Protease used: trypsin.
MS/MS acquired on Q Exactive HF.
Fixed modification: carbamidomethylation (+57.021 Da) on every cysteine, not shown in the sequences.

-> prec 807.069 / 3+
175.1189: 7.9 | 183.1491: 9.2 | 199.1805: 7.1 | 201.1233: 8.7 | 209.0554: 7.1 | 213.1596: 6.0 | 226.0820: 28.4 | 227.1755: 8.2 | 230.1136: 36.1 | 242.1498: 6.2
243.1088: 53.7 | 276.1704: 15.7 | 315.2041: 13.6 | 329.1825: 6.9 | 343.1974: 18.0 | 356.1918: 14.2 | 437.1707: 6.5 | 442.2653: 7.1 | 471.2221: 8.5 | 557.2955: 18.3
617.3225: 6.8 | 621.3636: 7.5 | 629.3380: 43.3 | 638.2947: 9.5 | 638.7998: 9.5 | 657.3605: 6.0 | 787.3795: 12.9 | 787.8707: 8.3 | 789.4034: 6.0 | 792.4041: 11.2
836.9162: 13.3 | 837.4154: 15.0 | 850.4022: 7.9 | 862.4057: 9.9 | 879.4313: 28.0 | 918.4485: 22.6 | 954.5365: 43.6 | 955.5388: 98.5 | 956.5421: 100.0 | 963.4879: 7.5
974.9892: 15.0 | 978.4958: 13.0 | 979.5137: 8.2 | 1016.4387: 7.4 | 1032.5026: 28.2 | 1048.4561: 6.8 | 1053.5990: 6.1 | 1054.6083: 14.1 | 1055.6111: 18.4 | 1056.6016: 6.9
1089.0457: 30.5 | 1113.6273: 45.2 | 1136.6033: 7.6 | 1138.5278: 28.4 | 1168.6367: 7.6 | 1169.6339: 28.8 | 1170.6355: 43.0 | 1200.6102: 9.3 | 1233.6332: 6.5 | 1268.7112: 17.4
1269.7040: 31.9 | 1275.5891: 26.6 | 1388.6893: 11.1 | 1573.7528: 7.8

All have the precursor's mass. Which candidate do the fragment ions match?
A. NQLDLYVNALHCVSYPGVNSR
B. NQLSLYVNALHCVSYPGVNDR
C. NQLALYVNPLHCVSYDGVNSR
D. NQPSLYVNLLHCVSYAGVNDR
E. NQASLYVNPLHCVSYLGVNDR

A, sequence NQLDLYVNALHCVSYPGVNSR. Counting the matched b and y ions gives 19 for A, 5 for B, 5 for C, 3 for D and 3 for E.

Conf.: 99%
Identified fragments: {"175.12": "y1", "226.08": "b2-NH3", "243.11": "b2", "356.19": "b3", "471.22": "b4", "629.34": "y6", "638.29": "y11++", "638.80": "y11++ 13C", "787.38": "y14++", "792.40": "y7", "836.92": "y15++", "837.42": "y15++ 13C", "862.41": "y8-NH3", "879.43": "y8", "918.45": "y16++", "974.99": "y17++", "978.50": "y9", "1032.50": "y18++", "1089.05": "y19++", "1138.53": "y10", "1275.59": "y11", "1388.69": "y12", "1573.75": "y14"}